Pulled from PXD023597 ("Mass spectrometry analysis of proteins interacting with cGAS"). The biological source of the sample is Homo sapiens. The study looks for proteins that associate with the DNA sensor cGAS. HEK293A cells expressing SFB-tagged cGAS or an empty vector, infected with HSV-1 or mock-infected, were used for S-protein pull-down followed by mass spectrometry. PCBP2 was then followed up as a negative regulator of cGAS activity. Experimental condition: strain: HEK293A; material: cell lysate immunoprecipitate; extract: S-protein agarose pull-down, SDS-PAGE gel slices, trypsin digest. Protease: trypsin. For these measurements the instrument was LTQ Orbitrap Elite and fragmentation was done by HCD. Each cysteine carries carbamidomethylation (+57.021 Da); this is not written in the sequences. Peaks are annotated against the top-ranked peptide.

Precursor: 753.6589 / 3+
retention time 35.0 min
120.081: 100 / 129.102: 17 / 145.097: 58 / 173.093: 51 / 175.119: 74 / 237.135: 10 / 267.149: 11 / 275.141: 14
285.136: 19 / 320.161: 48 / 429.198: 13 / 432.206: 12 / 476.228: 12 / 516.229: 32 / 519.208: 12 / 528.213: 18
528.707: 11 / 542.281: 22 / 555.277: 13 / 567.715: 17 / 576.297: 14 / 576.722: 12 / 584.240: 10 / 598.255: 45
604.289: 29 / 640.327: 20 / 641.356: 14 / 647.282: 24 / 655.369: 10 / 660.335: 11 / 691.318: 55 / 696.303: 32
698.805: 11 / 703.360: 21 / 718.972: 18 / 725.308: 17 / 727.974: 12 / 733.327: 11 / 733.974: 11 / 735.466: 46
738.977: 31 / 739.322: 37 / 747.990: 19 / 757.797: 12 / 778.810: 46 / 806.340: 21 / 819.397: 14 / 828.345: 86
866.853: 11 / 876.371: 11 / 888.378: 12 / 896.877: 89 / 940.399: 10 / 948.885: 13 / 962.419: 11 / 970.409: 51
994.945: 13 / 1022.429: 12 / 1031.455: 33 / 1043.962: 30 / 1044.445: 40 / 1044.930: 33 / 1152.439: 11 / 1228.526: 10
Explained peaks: -
First choice: not identified